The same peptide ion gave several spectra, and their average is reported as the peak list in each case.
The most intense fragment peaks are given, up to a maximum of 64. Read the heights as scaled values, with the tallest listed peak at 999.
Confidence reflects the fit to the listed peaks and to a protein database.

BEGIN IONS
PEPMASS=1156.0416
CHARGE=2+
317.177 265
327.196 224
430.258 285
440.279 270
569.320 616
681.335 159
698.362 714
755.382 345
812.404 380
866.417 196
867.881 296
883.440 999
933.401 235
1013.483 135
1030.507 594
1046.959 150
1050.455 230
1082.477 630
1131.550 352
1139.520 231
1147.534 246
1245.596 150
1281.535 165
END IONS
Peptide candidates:
1) VINLEEGGAFTNSSAEDM[Oxidation]LNAL | 99%
Mods: oxidation on M18; Calculated monoisotopic mass: 2310.0686 Da; Bond coverage: 12 of 21
Fragment annotation: 317.177 y3; 327.196 b3; 430.258 y4; 440.279 b4; 569.320 b5; 681.335 b6-NH3; 698.362 b6; 755.382 b7; 812.404 b8; 866.417 b9-NH3; 883.440 b9; 1013.483 b10-NH3; 1030.507 b10; 1131.550 b11; 1245.596 b12; 1281.535 y12

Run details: Species sampled: Zea mays. Fragmentation by CID.